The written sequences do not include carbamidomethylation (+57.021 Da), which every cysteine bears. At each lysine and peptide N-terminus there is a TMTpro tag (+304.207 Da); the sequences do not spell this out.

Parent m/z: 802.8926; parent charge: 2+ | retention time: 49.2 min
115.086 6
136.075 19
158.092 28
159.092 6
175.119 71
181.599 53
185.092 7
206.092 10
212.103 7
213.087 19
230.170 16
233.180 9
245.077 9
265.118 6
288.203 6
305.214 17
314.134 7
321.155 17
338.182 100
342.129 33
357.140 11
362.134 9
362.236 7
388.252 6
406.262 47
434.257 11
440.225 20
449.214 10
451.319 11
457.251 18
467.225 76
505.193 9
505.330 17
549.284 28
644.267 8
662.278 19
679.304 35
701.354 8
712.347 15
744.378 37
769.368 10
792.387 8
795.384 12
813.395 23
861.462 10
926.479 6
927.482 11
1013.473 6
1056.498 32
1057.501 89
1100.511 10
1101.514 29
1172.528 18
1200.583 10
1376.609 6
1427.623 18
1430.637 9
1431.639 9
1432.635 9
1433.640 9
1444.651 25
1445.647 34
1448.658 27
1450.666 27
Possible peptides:
1) EDYTIPDEYR (99%)
Modifications: only the fixed ones
Formula: C65[13C]7H106N14[15N]2O25
Share of listed intensity explained: 51%
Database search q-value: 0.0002
Source protein: Matrin-3 (Matr3, Q8K310)
Location: 770-779
Taxon: Mus musculus
Neutral mass: 1603.771 Da
Order not fixed by the main ion series: P6-D7
What each peak is: 175.119 = y(1)+, 338.182 = y(2)+, 467.225 = y(3)+, 679.304 = y(5)+, 792.387 = y(6)+, 1056.498 = y(8)+, 434.257 = b(1)+, 549.284 = b(2)+, 712.347 = b(3)+, 813.395 = b(4)+, 926.479 = b(5)+, 158.092 = y(1)-NH3+, 321.155 = y(2)-NH3+, 449.214 = y(3)-H2O+, 662.278 = y(5)-NH3+, 795.384 = b(4)-H2O+, 406.262 = a(1)+, 185.092 = int(PD-CO), 213.087 = int(PD), 245.077 = int(DE), 265.118 = int(YT), 342.129 = int(PDE), 505.193 = int(PDEY), 136.075 = imm(Y), 305.214 = cleaved tag
Likely co-fragmented peptide: TVPGSDWTPNAR (2+, m/z 802.92): 457.251 = y(4)+, 505.330 = b(2)+, 744.378 = y(6)+, 861.462 = b(6)+, 1100.511 = y(10)+

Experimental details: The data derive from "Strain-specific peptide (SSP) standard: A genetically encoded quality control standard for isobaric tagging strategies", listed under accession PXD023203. This sample is of Mus musculus origin. Sample details: material: liver; mixed channels: liver from 8 mouse strains (129S1/SvImJ, A/J, C57BL/6J, CAST/EiJ, NOD/ShiLtJ, NZO/HlLtJ, PWK/PhJ, WSB/EiJ). Protease for the digest: trypsin. Acquired on Orbitrap Eclipse with HCD.